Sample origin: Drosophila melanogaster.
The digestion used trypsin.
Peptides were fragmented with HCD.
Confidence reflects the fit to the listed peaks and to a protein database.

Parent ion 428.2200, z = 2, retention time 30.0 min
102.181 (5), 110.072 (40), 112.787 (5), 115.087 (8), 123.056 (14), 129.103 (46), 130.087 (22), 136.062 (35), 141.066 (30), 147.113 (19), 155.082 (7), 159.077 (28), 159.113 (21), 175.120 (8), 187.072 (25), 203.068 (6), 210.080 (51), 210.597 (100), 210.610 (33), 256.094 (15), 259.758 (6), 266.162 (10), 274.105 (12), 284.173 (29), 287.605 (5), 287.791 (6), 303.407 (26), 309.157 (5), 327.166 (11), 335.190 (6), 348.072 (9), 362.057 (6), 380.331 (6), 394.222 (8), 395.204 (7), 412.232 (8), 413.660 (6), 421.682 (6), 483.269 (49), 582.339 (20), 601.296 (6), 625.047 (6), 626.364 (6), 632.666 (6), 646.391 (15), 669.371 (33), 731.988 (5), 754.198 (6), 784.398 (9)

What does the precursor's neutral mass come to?
The m/z less the proton mass (1.00728), all multiplied by 2, is 854.425 Da.

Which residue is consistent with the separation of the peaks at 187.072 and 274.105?
Observed 87.033, residue mass 87.032, matched to serine (S).

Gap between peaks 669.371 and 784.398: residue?
The interval measures 115.027 and matches aspartate (D), residue mass 115.027.

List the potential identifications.
ADSVAQHK [0.99]

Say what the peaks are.
110.072  Imm-H
129.103  y1-H2O
130.087  y1-NH3
147.113  y1
159.077  a2
187.072  b2
256.094  b3-H2O
266.162  y2-H2O
274.105  b3
284.173  y2
335.190  y6++
394.222  y3-H2O
395.204  y3-NH3
412.232  y3
483.269  y4
582.339  y5
669.371  y6
784.398  y7

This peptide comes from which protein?
NADH dehydrogenase (Ubiquinone) 13 kDa B subunit (ND-13B, Q9VTB4), residues 56 to 63.

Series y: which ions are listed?
y1, y2, y3, y4, y5, y6 and y7.